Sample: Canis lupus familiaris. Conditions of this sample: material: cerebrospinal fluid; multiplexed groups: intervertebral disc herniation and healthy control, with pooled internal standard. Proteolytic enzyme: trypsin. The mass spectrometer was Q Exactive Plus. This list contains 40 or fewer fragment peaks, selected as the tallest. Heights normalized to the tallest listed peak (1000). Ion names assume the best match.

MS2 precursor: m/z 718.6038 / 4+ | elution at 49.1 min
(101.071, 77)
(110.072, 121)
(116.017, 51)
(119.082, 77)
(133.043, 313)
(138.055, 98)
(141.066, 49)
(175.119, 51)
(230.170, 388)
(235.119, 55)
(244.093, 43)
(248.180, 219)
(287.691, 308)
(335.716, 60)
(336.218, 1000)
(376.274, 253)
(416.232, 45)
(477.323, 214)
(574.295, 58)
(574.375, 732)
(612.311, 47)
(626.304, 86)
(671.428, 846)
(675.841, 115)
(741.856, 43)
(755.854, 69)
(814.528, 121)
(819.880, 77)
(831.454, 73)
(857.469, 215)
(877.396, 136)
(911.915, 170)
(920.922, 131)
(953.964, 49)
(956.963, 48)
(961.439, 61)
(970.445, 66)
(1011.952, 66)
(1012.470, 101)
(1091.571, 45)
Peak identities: y1 +K[TMT6plex] (376.27) | y2 +T (477.32) | y3 +P (574.38) | y3^2+ (287.69) | y4 +P (671.43) | y4^2+ (336.22) | y5 +C[Carbamidomethyl] (831.45) | y5^2+ (416.23) | b6 (857.47) | b8 +PH (1091.57) | b9^2+ +C[Carbamidomethyl] (626.30) | b10^2+ +V (675.84) | b11^2+ +C[Carbamidomethyl] (755.85) | b12^2+ +Q (819.88) | b13^2+ +D (877.40) | b14^2+ +S (920.92) | b15^2+ +V (970.45) | b14-H2O^2+ (911.92) | b15-H2O^2+ (961.44) | b16-H2O^2+ (1011.95) | b16-NH3^2+ (1012.47) | int. PH (235.12) | int. DQ (244.09) | immonium Q (101.07) | immonium H (110.07) | immonium C(cam) (133.04) | cleaved tag (230.17)
Suggested sequence: ADQQGK[TMT6plex]PHC[Carbamidomethyl]VC[Carbamidomethyl]QDSVTC[Carbamidomethyl]PPTK[TMT6plex]
Reliability: almost certain, 99%
Lower-ranked matches: -
PTMs: a TMT 6/10/11-plex tag on K6, carbamidomethylation on C9, carbamidomethylation on C11, carbamidomethylation on C17 and a TMT 6/10/11-plex tag on K21 | Theoretical neutral mass: 2870.3879 Da | Precursor error: -0.6 ppm | Bonds covered: 14 of 20 | Taxon: Canis lupus | Measured neutral mass: 2870.386 Da | Residues the ladder does not order: A1-K6, P7-H8